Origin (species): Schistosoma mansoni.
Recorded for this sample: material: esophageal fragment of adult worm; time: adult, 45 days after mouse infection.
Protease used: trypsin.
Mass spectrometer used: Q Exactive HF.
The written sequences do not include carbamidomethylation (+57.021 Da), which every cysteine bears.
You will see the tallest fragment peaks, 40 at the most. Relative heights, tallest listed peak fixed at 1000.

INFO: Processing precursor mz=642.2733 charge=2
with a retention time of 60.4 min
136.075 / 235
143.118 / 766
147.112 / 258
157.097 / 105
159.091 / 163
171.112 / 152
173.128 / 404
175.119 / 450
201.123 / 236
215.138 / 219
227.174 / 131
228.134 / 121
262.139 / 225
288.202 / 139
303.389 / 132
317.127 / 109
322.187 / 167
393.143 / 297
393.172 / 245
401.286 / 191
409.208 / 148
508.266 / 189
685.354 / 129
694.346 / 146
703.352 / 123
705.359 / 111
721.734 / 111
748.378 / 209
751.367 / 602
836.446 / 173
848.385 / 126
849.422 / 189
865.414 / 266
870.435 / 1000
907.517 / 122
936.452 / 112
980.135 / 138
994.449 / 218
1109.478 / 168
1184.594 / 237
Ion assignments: 175.119 (y(1)), 322.187 (y(2)), 508.266 (y(3)), 694.346 (y(4)), 751.367 (y(5)), 865.414 (y(6)), 994.449 (y(7)), 1109.478 (y(8)), 848.385 (y(6)-NH3), 159.091 (imm W)
Leading candidate: SSDENGWWFR
Confidence: very high, 99%
Chemical formula: C58H74N16O18 | Matched intensity: 27% | Bonds covered: 8 of 9 | Protein: Titin (A0A5K4F423) | Taxon: Schistosoma mansoni | Measured neutral mass: 1282.532 Da | Order taken from the database: none